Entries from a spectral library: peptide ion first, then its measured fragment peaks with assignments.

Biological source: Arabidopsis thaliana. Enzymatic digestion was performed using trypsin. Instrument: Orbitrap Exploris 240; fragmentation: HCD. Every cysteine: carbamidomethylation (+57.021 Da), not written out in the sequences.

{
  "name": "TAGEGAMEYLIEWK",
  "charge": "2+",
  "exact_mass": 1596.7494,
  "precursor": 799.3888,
  "MZ": [110.072, 120.081, 121.077, 129.102, 130.066, 130.087, 132.103, 136.076, 137.073, 143.118, 145.098, 147.113, 157.134, 159.093, 171.113, 173.092, 175.120, 183.150, 187.073, 187.145, 188.143, 215.140, 221.093, 225.125, 226.578, 230.114, 242.151, 244.094, 283.143, 299.173, 327.148, 333.195, 343.199, 472.227, 549.303, 575.322, 709.337, 716.401, 734.366, 735.364, 736.358, 831.429, 851.472, 880.435, 885.409, 885.889, 895.415, 959.493, 960.483, 980.504, 998.505, 1010.436, 1011.458, 1027.504, 1072.563, 1085.526, 1109.514, 1111.551, 1186.581, 1211.618, 1239.602, 1256.589, 1257.610, 1299.660],
  "ab": [271, 1000, 335, 526, 122, 213, 134, 796, 139, 266, 582, 464, 136, 206, 131, 353, 280, 151, 159, 744, 151, 295, 138, 167, 295, 241, 125, 161, 126, 196, 161, 233, 199, 157, 313, 179, 150, 165, 115, 127, 144, 280, 124, 156, 138, 120, 129, 377, 261, 233, 134, 306, 148, 142, 210, 147, 194, 172, 302, 115, 281, 178, 218, 128],
  "annotation": ["", "", "", "y1-18", "", "y1-17", "", "Imm-Y", "", "", "a2", "y1", "", "Imm-W", "", "b2", "", "", "", "", "", "", "", "", "", "b3", "", "internal GEG", "", "", "", "y2", "", "", "", "y4", "", "", "", "", "", "", "y6", "", "", "", "", "", "", "y7", "", "", "", "", "", "", "", "y8", "", "", "y10", "", "", ""]
}
Est. probability: 0.99